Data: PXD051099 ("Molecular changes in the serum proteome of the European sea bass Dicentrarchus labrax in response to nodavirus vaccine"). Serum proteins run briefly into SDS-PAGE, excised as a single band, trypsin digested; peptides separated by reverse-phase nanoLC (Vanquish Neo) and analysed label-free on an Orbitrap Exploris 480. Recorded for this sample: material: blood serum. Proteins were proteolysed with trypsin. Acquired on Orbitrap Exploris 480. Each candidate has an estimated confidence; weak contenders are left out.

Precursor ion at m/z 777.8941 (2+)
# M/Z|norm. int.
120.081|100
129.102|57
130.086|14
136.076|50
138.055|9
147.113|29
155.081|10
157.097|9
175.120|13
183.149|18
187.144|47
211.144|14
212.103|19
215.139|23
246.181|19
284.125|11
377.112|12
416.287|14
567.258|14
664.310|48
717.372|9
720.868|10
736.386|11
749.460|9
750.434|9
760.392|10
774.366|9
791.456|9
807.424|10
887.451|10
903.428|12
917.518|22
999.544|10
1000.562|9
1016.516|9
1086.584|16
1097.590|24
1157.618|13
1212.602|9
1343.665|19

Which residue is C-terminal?
The residue is lysine (K).

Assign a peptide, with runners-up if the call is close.
1. NPGEASSYYAVAVVK (confidence 0.99)

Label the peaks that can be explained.
y1 at 147.113, y2 at 246.181, y4 at 416.287, y7 at 749.460, y9 at 999.544, y10 at 1086.584, y11 at 1157.618, y13 at 1343.665, y14(2+) at 720.868, b2 at 212.103, y1-H2O at 129.102, y1-NH3 at 130.086, int(PGE) at 284.125, imm. Y at 136.076

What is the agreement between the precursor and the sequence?
Computed m/z 777.8936, giving +0.7 ppm error.

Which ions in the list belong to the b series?
b2.